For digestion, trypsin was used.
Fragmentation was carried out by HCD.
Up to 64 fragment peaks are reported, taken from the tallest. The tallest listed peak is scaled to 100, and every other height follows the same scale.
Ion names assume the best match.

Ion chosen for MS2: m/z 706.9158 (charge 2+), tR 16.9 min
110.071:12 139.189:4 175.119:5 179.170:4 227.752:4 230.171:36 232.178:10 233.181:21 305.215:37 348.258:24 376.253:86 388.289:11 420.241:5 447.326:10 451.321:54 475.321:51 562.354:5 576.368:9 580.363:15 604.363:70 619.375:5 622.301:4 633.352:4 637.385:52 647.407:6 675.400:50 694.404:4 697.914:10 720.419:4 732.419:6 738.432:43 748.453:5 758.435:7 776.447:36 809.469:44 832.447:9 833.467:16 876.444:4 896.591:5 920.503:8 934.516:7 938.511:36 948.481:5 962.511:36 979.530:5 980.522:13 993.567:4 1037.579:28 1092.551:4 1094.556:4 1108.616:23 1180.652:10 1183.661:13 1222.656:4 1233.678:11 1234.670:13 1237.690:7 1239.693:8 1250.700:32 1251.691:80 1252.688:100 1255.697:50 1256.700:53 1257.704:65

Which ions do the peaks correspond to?
451.321 is y1 +K(tmtpro), 580.363 is y2 +E, 637.385 is y3 +G, 738.432 is y4 +T, 809.469 is y5 +A, 938.511 is y6 +E, 1037.579 is y7 +V, 376.253 is b1 +(tmtpro)-A, 475.321 is b2 +V, 604.363 is b3 +E, 675.400 is b4 +A, 776.447 is b5 +T, 833.467 is b6 +G, 962.511 is b7 +E, 562.354 is y2-H2O, 619.375 is y3-H2O, 720.419 is y4-H2O, 920.503 is y6-H2O, 758.435 is b5-H2O, 348.258 is a1, 447.326 is a2, 576.368 is a3, 647.407 is a4, 748.453 is a5, 934.516 is a7, 697.914 is precursor-H2O^2, 305.215 is cleaved tag

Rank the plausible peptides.
(tmtpro)-AVEATGEK(tmtpro) - secure, 99%